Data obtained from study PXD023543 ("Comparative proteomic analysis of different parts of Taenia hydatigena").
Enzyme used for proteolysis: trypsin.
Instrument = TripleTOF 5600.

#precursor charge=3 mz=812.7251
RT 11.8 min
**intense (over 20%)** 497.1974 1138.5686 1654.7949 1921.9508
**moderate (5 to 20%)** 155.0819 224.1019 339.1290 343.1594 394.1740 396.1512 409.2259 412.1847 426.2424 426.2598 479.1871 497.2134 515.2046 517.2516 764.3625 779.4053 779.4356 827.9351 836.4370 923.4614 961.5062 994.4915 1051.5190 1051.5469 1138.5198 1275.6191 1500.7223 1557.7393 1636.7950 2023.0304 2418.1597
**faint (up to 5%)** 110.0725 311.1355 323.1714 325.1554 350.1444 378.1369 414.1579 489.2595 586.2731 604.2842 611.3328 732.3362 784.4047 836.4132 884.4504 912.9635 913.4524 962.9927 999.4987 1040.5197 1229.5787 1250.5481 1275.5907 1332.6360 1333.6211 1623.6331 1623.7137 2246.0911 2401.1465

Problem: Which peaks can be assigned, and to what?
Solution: 1921.9508 = y22, 1654.7949 = y19, 1138.5686 = y13, 497.1974 = b6-H2O, 515.2046 = b6, 1051.5190 = y12, 426.2424 = y4, 923.4614 = y10, 836.4370 = y9, 1636.7950 = y19-H2O, 1275.6191 = y14, 1500.7223 = y17, 1557.7393 = y18, 343.1594 = int PSGT, 396.1512 = b5-H2O, 779.4053 = y8, 764.3625 = b9-H2O, 994.4915 = y11, 2023.0304 = y23, 517.2516 = y12-H2O^2+, 409.2259 = y4-NH3, 155.0819 = int GP, 339.1290 = b4-H2O, 1040.5197 = y24^2+, 611.3328 = y6, 1332.6360 = y15, 110.0725 = Imm-H, 884.4504 = y20^2+, 414.1579 = b5, 912.9635 = y21^2+, 323.1714 = int PGPA, 2246.0911 = y26-H2O

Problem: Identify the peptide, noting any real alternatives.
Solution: DGPSGTPGLPGPAGHSGASGPAGQPGPR - confident